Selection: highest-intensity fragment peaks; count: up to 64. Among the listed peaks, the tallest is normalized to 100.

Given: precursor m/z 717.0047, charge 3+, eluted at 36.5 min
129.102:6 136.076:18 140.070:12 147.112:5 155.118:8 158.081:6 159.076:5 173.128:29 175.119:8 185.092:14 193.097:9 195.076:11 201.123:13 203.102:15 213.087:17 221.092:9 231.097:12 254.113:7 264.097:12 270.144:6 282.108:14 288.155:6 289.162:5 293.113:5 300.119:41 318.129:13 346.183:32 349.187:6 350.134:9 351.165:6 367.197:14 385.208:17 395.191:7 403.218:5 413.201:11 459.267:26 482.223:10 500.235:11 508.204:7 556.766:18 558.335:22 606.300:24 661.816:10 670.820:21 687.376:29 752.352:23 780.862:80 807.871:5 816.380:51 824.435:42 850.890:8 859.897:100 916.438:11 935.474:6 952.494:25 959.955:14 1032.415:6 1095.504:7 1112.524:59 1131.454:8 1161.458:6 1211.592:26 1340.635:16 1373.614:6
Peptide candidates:
1. ETSISAGYEVC[+57.0215]QHEVLGGGR | very strong, 99%
Modified residues: carbamidomethylation on C11; Formula: C89H141N27O33S; Monoisotopic mass: 2147.9906 Da; Precursor mass error: +0.8 ppm; Matched intensity: 82%; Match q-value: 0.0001; Neutral mass: 2147.992 Da
Labelled peaks: y16++ at 859.897, y14++ at 780.862, y10 at 1112.524, y15++ at 816.380, y8 at 824.435, b3-H2O at 300.119, y4 at 346.183, y7 at 687.376, int. SI-CO at 173.128, y5 at 459.267, y11 at 1211.592, y9 at 952.494, y11++ at 606.300, y13++ at 752.352, y6 at 558.335, y12++ at 670.820, y10++ at 556.766, imm Y at 136.076, b2-H2O at 213.087, y12 at 1340.635, a2 at 203.102, y18++ at 959.955, int. SI at 201.123, b3 at 318.129, b2 at 231.097, y17++ at 916.438, b5-H2O at 500.235, b4-H2O at 413.201, y12-H2O++ at 661.816, int. GY-CO at 193.097, int. GYE at 350.134, int. GY at 221.092, y16-H2O++ at 850.890, y1 at 175.119, y10-NH3 at 1095.504, y9-NH3 at 935.474, int. SIS-H2O at 270.144, int. SIS at 288.155, y3 at 289.162, int. YE at 293.113, y15-NH3++ at 807.871, int. SA at 159.076

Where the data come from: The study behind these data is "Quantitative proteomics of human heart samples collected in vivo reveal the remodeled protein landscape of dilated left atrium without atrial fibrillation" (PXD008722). Material from Homo sapiens was analysed. Conditions of this sample: material: right atrium biopsy; clinical group: mitral valve regurgitation; fraction: 4. Digest: trypsin. Acquired on Q Exactive with HCD.